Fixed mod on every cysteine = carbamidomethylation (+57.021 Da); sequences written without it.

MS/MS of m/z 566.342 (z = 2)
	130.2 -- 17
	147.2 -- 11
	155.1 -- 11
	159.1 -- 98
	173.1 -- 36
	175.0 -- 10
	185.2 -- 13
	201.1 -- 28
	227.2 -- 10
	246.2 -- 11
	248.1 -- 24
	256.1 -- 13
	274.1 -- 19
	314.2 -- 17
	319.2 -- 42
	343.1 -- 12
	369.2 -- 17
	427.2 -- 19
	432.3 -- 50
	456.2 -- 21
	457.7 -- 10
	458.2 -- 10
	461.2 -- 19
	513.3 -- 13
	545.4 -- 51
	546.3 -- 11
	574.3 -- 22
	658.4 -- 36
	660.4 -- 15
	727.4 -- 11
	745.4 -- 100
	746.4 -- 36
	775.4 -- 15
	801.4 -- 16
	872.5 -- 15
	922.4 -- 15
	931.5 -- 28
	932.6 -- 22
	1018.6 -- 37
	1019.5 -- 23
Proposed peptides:
1) LSWSIILATK, high
Mods: none
Monoisotopic mass: 1130.6699 Da
Explained intensity: 66%
From protein: Phycobilisome linker polypeptide (Tery_2486, Q111Y0)
Organism: Trichodesmium erythraeum
Peak annotations: 147.2 y1, 248.1 y2, 319.2 y3, 432.3 y4, 545.4 y5, 658.4 y6, 745.4 y7, 931.5 y8, 1018.6 y9, 201.1 b2, 369.2 b3-H2O, 456.2 b4-H2O, 173.1 a2, 159.1 imm(W), 546.3 y5 M+1, 746.4 y7 M+1, 1019.5 y9 M+1

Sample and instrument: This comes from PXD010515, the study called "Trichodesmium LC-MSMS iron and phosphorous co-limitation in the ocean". Derived from Trichodesmium erythraeum IMS101. The sample: strain: IMS101. Digest: trypsin. Analysis was carried out on Orbitrap Fusion. Low-resolution MS/MS; allow 0.5 m/z on fragment masses.